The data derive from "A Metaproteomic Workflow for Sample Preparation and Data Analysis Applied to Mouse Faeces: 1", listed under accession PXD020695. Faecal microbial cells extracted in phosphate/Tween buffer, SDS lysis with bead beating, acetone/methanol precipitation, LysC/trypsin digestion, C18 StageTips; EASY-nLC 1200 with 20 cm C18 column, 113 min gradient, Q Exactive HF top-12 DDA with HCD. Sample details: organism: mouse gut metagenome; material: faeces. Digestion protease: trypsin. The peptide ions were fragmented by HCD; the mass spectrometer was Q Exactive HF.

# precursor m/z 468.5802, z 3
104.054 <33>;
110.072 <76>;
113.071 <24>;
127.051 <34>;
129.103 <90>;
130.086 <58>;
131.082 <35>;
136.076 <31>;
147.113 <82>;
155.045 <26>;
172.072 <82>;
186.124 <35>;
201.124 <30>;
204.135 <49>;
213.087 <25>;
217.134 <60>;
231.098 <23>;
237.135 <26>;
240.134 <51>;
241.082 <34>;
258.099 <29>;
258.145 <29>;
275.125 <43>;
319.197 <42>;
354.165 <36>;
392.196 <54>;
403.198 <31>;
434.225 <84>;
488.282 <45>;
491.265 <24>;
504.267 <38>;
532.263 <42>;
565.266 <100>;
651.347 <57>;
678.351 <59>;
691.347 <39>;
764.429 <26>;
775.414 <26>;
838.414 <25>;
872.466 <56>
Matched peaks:
129.103 → y1-H2O
147.113 → y1
110.072 → H immonium
130.086 → y1-NH3
872.466 → y9
392.196 → y4
240.134 → b3-H2O
204.135 → y2
532.263 → b5
504.267 → a5
186.124 → y2-H2O
131.082 → a2
104.054 → M immonium
258.145 → b3
775.414 → y8
491.265 → y5
Likeliest peptide: GTVHHPGLNVGMGK (secure)
Theoretical neutral mass: 1402.7140 Da; Bonds covered: 7 of 13; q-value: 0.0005; Residues whose order the peaks leave open: G1-V3, G7-N9, G11-M12